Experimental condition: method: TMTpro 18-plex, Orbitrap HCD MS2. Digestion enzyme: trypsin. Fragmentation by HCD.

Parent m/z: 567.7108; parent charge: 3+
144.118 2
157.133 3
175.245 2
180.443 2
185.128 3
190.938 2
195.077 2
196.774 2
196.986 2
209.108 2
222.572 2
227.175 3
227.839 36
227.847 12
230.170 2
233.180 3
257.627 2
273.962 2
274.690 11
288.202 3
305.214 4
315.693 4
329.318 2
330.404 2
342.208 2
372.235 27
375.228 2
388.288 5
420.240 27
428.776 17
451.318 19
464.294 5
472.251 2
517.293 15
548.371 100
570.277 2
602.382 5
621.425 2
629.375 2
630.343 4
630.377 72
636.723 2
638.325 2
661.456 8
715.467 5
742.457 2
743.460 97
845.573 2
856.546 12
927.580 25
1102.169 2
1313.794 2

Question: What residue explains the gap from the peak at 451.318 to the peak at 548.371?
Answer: They sit 97.053 apart, and that matches proline (P) (residue mass 97.053).

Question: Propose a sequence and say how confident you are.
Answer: [+304.2071]-DPLLLAIIPK[+304.2071] - near certain, 99%

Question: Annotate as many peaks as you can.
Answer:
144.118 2 unknown
157.133 3 internal LA-CO
175.245 2 unknown
180.443 2 unknown
185.128 3 internal LA
190.938 2 unknown
195.077 2 unknown
196.774 2 unknown
196.986 2 unknown
209.108 2 unknown
222.572 2 unknown
227.175 3 internal LL
227.839 36 unknown
227.847 12 unknown
230.170 2 unknown
233.180 3 unknown
257.627 2 unknown
273.962 2 unknown
274.690 11 y2++
288.202 3 unknown
305.214 4 tag ion
315.693 4 unknown
329.318 2 unknown
330.404 2 unknown
342.208 2 unknown
372.235 27 unknown
375.228 2 unknown
388.288 5 unknown
420.240 27 b1
428.776 17 unknown
451.318 19 y1
464.294 5 unknown
472.251 2 unknown
517.293 15 b2
548.371 100 y2
570.277 2 unknown
602.382 5 a3
621.425 2 unknown
629.375 2 unknown
630.343 4 unknown
630.377 72 b3
636.723 2 unknown
638.325 2 unknown
661.456 8 y3
715.467 5 a4
742.457 2 unknown
743.460 97 b4
845.573 2 y5
856.546 12 b5
927.580 25 b6
1102.169 2 unknown
1313.794 2 unknown

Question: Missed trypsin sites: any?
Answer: No site was missed.

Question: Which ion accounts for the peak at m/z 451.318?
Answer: The peak at m/z 451.318 comes from y1, that is, the last residue (K), charge 1+.

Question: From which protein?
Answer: Exportin-5 (XPO5, Q9HAV4), residues 387 to 396.